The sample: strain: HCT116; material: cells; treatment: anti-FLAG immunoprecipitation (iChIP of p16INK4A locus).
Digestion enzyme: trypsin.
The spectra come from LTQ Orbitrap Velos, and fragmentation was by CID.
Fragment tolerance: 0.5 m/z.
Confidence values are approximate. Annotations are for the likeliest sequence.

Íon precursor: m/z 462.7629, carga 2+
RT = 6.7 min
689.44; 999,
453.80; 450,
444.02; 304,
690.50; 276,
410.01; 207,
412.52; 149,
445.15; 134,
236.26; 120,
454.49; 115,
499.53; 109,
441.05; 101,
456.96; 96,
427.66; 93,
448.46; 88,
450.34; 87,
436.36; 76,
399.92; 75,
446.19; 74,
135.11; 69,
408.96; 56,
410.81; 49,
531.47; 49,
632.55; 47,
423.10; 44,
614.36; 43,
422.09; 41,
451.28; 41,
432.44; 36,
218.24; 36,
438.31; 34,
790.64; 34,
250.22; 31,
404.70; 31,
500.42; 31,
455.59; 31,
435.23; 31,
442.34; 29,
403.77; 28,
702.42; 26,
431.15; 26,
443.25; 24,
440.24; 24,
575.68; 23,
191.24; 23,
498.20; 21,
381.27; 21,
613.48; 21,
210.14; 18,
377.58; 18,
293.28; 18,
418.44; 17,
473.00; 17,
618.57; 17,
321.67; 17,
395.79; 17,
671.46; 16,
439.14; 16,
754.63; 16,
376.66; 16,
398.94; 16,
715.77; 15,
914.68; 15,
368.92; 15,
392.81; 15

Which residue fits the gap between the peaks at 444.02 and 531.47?
gap=87.45; residue=serine (S); residue mass=87.03

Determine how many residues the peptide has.
9 residues long.

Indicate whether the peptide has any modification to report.
Yes, the following: a heavy SILAC label on K2 and a heavy SILAC label on K9.

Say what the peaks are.
135.11	y1-H2O
218.24	b2-H2O
236.26	b2
412.52	y8++
444.02	y4
453.80	parent-H2O++
531.47	y5
614.36	y6-H2O
632.55	y6
689.44	y7
690.50	y7 isotope

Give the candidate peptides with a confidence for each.
TK[Label:13C(6)]GTSSFGK[Label:13C(6)]
Confidence in the match: 99%

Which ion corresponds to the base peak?
The peak at m/z 689.44 comes from y7, that is, the last 7 residues (GTSSFGK), charge 1+.

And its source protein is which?
Large ribosomal subunit protein eL37 (RPL37, P61927), residues 2 to 10.